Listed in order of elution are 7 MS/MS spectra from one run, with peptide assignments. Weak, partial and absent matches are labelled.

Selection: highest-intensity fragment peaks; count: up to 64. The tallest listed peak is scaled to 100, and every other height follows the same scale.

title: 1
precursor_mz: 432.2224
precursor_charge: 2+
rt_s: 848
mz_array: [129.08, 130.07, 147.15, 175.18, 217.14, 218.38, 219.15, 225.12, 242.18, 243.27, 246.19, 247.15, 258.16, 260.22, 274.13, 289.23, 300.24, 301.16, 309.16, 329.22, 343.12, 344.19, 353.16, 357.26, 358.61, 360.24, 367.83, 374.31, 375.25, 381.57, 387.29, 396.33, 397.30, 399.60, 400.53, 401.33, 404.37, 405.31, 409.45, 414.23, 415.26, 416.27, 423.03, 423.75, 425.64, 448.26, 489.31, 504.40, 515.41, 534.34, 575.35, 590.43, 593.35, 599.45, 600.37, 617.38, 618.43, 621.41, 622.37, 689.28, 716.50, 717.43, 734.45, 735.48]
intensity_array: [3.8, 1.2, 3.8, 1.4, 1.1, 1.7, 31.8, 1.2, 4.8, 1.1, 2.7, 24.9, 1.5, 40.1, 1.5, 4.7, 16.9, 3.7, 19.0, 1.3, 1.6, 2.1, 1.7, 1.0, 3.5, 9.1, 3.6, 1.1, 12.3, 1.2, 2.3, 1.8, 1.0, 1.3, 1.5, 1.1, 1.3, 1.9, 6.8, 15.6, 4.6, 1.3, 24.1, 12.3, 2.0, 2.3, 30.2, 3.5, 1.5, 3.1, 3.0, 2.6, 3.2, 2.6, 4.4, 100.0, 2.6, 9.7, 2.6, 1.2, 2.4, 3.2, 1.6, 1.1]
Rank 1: FVQEANR
Probability correct: 99%
Order not fixed by the main ion series: N6-R7
Annotation: 219.15 a2+ | 247.15 b2+ | 289.23 y2+ | 300.24 y5-H2O++ | 309.16 y5++ | 360.24 y3+ | 375.25 b3+ | 423.03 p-H2O++ | 489.31 y4+ | 504.40 b4+ | 575.35 b5+ | 600.37 y5-NH3+ | 617.38 y5+ | 618.43 y5+ iso1 | 716.50 y6+

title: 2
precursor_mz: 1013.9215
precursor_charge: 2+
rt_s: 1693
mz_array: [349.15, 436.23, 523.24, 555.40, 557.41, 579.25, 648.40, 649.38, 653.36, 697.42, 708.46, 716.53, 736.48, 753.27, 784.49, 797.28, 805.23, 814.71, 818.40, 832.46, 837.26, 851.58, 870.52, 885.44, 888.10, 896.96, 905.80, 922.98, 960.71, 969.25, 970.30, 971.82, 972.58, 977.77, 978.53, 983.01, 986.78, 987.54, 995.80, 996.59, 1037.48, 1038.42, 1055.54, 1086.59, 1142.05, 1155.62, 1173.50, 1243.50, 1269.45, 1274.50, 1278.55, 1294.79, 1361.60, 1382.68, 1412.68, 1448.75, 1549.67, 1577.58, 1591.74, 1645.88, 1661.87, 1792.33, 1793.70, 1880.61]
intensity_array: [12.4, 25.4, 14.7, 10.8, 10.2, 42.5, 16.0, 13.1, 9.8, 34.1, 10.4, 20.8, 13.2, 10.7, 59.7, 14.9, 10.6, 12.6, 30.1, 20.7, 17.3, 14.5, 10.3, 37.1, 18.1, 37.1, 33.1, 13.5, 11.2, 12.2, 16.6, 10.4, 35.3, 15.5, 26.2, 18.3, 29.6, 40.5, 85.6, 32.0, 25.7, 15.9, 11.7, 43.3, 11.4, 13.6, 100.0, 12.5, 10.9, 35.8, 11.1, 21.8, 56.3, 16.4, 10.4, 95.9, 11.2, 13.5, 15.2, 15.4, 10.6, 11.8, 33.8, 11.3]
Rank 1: DTFNTSSTSNSTSSSSSN(+0.98)SK
Probability correct: 95%
Order not fixed by the main ion series: D1-T2
Annotation: 349.15 y3+ | 436.23 y4+ | 523.24 y5+ | 579.25 b5+ | 648.40 b6-H2O+ | 697.42 y7+ | 736.48 b7-NH3+ | 753.27 b7+ | 784.49 y8+ | 832.46 y17++ | 837.26 b8-NH3+ | 885.44 y9+ | 905.80 y18++ | 972.58 y10+ | 1037.48 b10-H2O+ | 1055.54 b10+ | 1086.59 y11+ | 1155.62 y12-H2O+ | 1173.50 y12+ | 1243.50 b12+ | 1274.50 y13+ | 1361.60 y14+ | 1448.75 y15+ | 1549.67 y16+ | 1591.74 b16+ | 1793.70 b18+ | 1880.61 b19+

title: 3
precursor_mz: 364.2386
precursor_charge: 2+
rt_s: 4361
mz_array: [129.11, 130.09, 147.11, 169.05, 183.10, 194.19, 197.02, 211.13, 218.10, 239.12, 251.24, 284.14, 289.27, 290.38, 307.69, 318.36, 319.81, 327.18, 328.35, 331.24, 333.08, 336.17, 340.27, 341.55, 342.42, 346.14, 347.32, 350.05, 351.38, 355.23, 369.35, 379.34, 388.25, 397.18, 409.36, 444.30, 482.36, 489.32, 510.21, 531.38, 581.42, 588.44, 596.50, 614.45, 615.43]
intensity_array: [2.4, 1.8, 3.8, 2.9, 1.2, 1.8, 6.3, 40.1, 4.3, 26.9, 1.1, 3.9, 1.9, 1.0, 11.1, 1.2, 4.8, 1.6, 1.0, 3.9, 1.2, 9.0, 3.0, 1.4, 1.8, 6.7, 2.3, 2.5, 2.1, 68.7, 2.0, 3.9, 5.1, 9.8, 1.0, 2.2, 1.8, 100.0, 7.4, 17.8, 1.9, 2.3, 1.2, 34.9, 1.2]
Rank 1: (+26.02)-LGSLIAK
Probability correct: 30%
Alternatives: another sequence or form - 70%
Annotation: 129.11 y1-H2O+ | 147.11 y1+ | 169.05 a2+ | 197.02 b2+ | 218.10 y2+ | 284.14 b3+ | 331.24 y3+ | 355.23 p-H2O++ | 379.34 b4-H2O+ | 397.18 b4+ | 444.30 y4+ | 510.21 b5+ | 531.38 y5+ | 588.44 y6+

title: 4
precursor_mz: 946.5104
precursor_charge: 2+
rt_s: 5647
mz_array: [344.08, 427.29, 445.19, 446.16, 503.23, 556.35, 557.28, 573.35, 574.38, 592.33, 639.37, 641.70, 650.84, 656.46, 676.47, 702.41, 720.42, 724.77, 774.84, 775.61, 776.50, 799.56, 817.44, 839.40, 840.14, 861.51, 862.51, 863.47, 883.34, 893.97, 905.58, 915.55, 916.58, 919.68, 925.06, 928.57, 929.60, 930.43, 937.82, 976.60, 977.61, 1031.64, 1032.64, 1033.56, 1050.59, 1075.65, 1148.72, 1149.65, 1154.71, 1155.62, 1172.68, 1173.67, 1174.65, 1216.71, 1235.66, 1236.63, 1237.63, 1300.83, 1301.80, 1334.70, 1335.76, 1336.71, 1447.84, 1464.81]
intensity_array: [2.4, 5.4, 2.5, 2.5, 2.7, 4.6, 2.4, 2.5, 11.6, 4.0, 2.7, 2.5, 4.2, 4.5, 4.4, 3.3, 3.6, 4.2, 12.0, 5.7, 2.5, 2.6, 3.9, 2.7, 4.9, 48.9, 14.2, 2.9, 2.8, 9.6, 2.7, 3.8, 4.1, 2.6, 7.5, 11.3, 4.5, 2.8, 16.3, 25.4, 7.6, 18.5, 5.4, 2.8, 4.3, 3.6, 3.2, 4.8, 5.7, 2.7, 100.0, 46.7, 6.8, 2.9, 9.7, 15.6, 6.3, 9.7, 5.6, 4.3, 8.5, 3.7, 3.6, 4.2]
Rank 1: TLETFKPVN(+0.98)SGTLASLGR
Probability correct: 75%
Alternatives: another sequence or form - 25%
Annotation: 427.29 b4-H2O+ | 445.19 b4+ | 503.23 y5+ | 574.38 b5-H2O+ | 592.33 b5+ | 702.41 b6-H2O+ | 720.42 b6+ | 774.84 y15++ or b15++ | 799.56 b7-H2O+ | 817.44 b7+ | 861.51 y9+ | 862.51 y9+ iso1 | 916.58 b8+ | 937.82 p-H2O++ | 976.60 y10+ | 977.61 y10+ iso1 | 1031.64 b9+ | 1032.64 b9+ iso1 | 1075.65 y11+ | 1154.71 y12-H2O+ | 1172.68 y12+ | 1173.67 y12+ iso1 | 1300.83 y13+ | 1301.80 y13+ iso1 | 1447.84 y14+

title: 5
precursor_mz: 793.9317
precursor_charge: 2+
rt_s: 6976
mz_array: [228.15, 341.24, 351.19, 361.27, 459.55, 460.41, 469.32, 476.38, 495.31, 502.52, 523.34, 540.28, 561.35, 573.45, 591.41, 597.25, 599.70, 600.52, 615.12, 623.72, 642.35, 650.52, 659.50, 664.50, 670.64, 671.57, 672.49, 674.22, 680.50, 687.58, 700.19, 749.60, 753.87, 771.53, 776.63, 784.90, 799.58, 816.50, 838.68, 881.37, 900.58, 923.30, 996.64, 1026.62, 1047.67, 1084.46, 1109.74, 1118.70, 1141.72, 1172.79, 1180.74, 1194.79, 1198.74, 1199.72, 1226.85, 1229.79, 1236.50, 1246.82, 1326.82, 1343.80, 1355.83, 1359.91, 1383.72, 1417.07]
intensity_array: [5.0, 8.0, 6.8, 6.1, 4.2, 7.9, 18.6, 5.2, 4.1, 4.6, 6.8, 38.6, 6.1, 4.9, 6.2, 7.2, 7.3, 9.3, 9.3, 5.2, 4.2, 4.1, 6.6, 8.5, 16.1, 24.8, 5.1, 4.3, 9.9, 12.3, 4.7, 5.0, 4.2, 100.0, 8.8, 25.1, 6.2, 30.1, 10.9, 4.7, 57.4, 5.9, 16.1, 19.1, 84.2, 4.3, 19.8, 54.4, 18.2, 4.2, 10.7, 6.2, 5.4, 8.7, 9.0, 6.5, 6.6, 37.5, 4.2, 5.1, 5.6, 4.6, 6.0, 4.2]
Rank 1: (+57.02)-LGIQAFEPTLVEGR
Probability correct: 85%
Alternatives: another sequence or form - 15%
Order not fixed by the main ion series: L1-G2, P8-T9, G13-R14
Annotation: 228.15 b2+ | 341.24 b3+ | 361.27 y3+ | 460.41 y4+ | 469.32 b4+ | 523.34 b5-NH3+ | 540.28 b5+ | 573.45 y5+ | 615.12 y11-H2O++ | 659.50 a6+ | 671.57 y12-H2O++ | 680.50 y12++ | 687.58 b6+ | 771.53 y7+ | 784.90 p-H2O++ | 799.58 b7-NH3+ | 816.50 b7+ | 900.58 y8+ | 996.64 b9-H2O+ | 1047.67 y9+ | 1109.74 b10-H2O+ | 1118.70 y10+ | 1198.74 a11+ | 1226.85 b11+ | 1229.79 y11-NH3+ | 1246.82 y11+ | 1355.83 b12+ | 1359.91 y12+

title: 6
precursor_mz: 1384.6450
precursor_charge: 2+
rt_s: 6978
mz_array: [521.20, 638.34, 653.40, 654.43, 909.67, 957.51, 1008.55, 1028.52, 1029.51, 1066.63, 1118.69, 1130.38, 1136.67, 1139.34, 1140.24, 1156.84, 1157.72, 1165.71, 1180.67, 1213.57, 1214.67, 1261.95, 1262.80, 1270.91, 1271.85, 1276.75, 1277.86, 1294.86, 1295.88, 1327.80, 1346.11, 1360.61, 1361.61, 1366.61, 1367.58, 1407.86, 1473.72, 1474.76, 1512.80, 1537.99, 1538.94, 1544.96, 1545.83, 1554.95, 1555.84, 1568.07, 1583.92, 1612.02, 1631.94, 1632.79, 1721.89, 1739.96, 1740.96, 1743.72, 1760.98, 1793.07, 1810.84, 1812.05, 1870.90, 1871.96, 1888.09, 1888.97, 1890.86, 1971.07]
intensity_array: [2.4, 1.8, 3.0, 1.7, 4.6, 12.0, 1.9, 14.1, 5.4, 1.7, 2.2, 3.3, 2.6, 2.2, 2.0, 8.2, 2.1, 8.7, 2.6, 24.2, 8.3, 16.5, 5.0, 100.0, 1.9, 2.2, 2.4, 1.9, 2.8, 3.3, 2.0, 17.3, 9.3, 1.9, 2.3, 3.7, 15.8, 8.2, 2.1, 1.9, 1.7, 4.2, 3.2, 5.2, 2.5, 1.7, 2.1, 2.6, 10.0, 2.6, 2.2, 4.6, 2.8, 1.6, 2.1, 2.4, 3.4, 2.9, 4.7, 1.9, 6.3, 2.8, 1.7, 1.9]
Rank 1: NIPIAGAAGDQQSALFGQAC(+57.02)FEEGMGK isolated at M+1
Probability correct: 98%
Order not fixed by the main ion series: N1-I2, P3-I4, A5-D10, S13-A14, F21-K27
Annotation: 957.51 y8+ | 1028.52 y9+ | 1029.51 y9+ iso1 | 1118.69 b12-H2O+ | 1136.67 b12+ | 1156.84 y23-H2O++ or y10+ | 1165.71 y23++ | 1213.57 y11+ | 1214.67 y11+ iso1 | 1261.95 y25-H2O++ | 1270.91 y25++ | 1276.75 b14-H2O+ | 1277.86 b14-NH3+ | 1360.61 y12+ | 1361.61 y12+ iso1 | 1407.86 b15+ | 1473.72 y13+ | 1474.76 y13+ iso1 | 1554.95 b16+ | 1555.84 b16+ iso1 | 1583.92 a17+ | 1612.02 b17+ | 1631.94 y15+ | 1632.79 y15+ iso1 | 1721.89 b18-H2O+ | 1739.96 b18+ | 1740.96 b18+ iso1 | 1793.07 b19-H2O+ | 1870.90 y17-NH3+ | 1871.96 y17-NH3+ iso1 | 1888.09 y17+ | 1888.97 y17+ iso1 | 1971.07 b20+

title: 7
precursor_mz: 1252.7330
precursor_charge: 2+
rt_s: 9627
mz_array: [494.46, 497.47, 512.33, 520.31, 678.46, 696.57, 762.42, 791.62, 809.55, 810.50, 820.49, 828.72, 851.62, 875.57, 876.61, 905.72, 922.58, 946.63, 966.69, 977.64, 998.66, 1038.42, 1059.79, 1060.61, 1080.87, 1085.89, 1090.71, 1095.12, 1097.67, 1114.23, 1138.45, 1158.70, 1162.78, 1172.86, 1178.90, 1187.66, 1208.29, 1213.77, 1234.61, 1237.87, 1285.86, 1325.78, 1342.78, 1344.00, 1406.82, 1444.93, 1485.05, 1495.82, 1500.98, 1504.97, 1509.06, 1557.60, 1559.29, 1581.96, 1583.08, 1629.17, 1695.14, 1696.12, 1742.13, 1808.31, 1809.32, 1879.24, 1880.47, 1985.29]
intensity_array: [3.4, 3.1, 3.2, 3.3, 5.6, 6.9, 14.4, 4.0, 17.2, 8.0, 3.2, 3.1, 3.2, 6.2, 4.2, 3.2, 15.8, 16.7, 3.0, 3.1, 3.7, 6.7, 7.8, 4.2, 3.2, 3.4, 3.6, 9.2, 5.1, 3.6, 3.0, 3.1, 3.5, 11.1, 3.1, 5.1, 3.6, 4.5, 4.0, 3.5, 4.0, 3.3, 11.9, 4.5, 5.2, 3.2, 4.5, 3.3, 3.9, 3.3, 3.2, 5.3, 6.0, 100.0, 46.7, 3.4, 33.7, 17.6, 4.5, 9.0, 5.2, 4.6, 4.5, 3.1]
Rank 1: ALMLPVAILPAAGILLAIGNAMQNK isolated at M+1
Probability correct: 99%
Order not fixed by the main ion series: A1-M3, P5-V6, G19-A21, M22-K25
Annotation: 520.31 y4+ | 678.46 b7-H2O+ | 696.57 b7+ | 762.42 y7+ | 809.55 b8+ | 810.50 b8+ iso1 | 875.57 y8+ | 876.61 y8+ iso1 | 922.58 b9+ | 946.63 y9+ | 1038.42 y21++ | 1059.79 y10+ | 1060.61 y10+ iso1 | 1090.71 b11+ | 1095.12 y22++ | 1172.86 y11+ | 1285.86 y12+ | 1325.78 y13-NH3+ | 1342.78 y13+ | 1444.93 b15+ | 1485.05 y15+ | 1581.96 y16+ | 1583.08 y16+ iso1 | 1629.17 b17+ | 1695.14 y17+ | 1696.12 y17+ iso1 | 1742.13 b18+ | 1808.31 y18+ | 1809.32 y18+ iso1 | 1879.24 y19+

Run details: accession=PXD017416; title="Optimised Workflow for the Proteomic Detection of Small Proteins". Material from Bacillus subtilis subsp. subtilis str. 168 was analysed. The sample: strain: 168 trp+; material: cells; extract: trypsin digest; method: LTQ Orbitrap Elite, CID. The proteins underwent trypsin digestion. Fragmentation method: CID. Fragment tolerance: 0.5 m/z.